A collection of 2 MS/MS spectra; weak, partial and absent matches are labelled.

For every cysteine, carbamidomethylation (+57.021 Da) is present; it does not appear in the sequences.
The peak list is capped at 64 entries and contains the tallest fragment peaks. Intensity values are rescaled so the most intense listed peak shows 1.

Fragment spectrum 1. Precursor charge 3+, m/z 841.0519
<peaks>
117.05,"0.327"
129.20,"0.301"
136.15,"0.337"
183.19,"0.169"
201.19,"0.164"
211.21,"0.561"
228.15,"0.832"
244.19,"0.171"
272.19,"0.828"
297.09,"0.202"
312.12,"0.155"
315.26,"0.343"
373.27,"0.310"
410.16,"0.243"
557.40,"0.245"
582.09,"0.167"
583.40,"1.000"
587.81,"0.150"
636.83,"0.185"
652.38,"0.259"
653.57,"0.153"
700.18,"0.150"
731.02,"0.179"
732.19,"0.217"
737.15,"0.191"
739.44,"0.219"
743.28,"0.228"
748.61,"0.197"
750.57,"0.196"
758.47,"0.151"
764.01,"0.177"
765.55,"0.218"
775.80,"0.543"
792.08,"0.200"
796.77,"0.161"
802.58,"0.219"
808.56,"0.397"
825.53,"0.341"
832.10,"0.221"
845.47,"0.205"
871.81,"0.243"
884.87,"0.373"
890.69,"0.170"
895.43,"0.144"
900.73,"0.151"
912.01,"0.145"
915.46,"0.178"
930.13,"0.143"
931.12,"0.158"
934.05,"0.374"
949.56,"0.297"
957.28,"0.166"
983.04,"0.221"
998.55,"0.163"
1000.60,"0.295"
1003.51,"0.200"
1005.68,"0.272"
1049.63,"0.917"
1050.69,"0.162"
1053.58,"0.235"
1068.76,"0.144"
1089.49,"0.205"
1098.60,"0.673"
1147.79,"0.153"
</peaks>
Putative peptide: VQSLEGEKLS(ph)PKS(ph)DIS(ph)PLTPR
Estimated probability: 98%
Next best: none close
Bond coverage: 7 of 20; Protein's organism: Homo sapiens
Marked peaks: y5 at 583.40, b2 at 228.15, y2 at 272.19, y19-H3PO4²⁺ at 1098.60, precursor-H3PO4³⁺ at 808.56, y16-H3PO4²⁺ at 934.05, b3 at 315.26, y3 at 373.27, y6-H3PO4 at 652.38, b5 at 557.40, b10-H3PO4 at 1053.58, b7 at 743.28, y16²⁺ at 983.04, y7-H3PO4 at 765.55, y7-H2O at 845.47, y11-H3PO4²⁺ or y15³⁺ at 636.83, y17-H3PO4²⁺ at 998.55, y19²⁺ at 1147.79

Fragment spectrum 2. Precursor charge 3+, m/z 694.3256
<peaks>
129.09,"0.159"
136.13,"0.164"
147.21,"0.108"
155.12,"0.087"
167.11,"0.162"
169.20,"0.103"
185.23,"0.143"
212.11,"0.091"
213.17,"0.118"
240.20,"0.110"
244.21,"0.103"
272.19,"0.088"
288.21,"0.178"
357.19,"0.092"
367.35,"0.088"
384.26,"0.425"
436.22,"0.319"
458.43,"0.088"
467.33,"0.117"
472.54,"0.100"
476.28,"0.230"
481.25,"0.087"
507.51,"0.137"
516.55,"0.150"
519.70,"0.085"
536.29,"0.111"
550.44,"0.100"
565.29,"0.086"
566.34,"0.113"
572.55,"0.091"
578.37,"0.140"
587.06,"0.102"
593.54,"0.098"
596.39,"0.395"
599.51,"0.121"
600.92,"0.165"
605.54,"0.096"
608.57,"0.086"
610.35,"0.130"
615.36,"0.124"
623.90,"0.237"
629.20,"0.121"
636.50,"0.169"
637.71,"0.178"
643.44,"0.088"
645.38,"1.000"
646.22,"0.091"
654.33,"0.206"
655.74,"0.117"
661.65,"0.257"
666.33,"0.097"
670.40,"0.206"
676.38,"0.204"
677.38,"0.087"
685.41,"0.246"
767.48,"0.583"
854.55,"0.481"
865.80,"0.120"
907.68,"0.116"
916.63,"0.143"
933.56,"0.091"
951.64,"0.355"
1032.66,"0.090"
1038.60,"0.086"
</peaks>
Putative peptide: VS(ph)PSKSPS(ph)LSPSPPSPLEK
Estimated probability: 35%
Next best: VS(ph)PSKS(ph)PSLSPSPPSPLEK 30%; VS(ph)PSKSPSLS(ph)PSPPSPLEK 10%; VSPSKS(ph)PS(ph)LSPSPPSPLEK 5%
Protein's organism: Homo sapiens
Marked peaks for the leading candidate: y7 at 767.48, y8 at 854.55, y7²⁺ at 384.26, y9 at 951.64, y9²⁺ at 476.28, y6 at 670.40, y1 at 147.21, b2-H3PO4 at 169.20, b6 at 666.33, b5-H3PO4 at 481.25, y10 at 1038.60, y10²⁺ at 519.70

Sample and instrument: Source organism: Homo sapiens. Measurements were performed with Orbitrap Fusion Lumos as the instrument. Low-resolution MS/MS; allow 0.5 m/z on fragment masses.